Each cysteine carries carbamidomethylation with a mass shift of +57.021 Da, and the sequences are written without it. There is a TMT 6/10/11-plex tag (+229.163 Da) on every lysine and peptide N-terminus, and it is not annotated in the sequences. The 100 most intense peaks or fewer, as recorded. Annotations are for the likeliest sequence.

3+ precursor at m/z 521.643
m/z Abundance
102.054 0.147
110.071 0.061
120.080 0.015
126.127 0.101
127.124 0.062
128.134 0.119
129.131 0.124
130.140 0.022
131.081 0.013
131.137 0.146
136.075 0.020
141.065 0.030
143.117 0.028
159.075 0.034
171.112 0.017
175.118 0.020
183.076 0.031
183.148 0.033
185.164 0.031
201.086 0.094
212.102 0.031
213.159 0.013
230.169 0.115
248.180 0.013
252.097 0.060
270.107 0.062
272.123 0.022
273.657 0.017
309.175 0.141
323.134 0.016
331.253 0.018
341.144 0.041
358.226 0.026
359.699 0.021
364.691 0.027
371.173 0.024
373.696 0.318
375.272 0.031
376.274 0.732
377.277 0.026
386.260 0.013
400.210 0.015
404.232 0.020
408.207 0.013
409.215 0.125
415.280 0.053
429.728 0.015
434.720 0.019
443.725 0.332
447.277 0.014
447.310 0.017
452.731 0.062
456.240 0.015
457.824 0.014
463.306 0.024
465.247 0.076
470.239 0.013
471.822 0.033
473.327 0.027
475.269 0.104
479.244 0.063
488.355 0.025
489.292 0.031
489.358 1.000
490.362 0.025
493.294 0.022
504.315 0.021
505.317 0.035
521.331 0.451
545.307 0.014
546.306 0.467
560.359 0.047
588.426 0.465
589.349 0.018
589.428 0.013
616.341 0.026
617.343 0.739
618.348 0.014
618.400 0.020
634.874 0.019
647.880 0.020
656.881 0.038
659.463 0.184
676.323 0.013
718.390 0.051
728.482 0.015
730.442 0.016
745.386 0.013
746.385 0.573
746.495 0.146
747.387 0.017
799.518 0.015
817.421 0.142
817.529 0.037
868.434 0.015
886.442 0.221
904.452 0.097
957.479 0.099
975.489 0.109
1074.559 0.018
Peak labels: 489.358: y2 | 617.343: b5 | 376.274: y1 | 746.385: b6 | 546.306: b4 | 588.426: y3 | 886.442: b8-H2O | 659.463: y4 | 102.054: Imm-E | 746.495: y5 | 131.137: reporter | 817.421: b7 | 129.131: reporter | 128.134: reporter | 230.169: whole tag | 975.489: b9 | 475.269: b3 | 126.127: reporter | 957.479: b9-H2O | 904.452: b8 | 201.086: int AE | 127.124: reporter | 718.390: a6 | 817.529: y6 | 159.075: int SA | 185.164: int VL-CO | 183.076: int AE-H2O | 141.065: int SA-H2O | 143.117: int AV-CO | 377.277: y1 M+1 | 490.362: y2 M+1 | 272.123: int AAE | 130.140: reporter | 404.232: b2 | 589.349: a5 | 1074.559: b10 | 171.112: int AV | 747.387: b6 M+1 | 728.482: y5-H2O | 799.518: y6-H2O | 447.277: a3 | 618.348: b5 M+1 | 131.081: int SA-CO | 589.428: y3 M+1 | 213.159: int VL
Sequence: SSAAAEASAVLK
Match confidence: confident, 99%
Also possible: none
Modifications: only the fixed ones
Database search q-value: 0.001
Protein match: alanine transaminase (GPT2, A0ABI7W8L2)
Location: 182-193
Organism: Felis catus
Precursor neutral mass: 1561.907 Da
Specificity: one end was not made by the enzyme
Order not fixed by the main ion series: S1-S2

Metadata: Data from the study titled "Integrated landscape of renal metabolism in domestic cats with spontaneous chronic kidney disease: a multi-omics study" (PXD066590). The sample originates from Felis catus. Sample conditions: material: kidney cortex. Digestion protease: trypsin. Spectra were acquired on Orbitrap Fusion Lumos.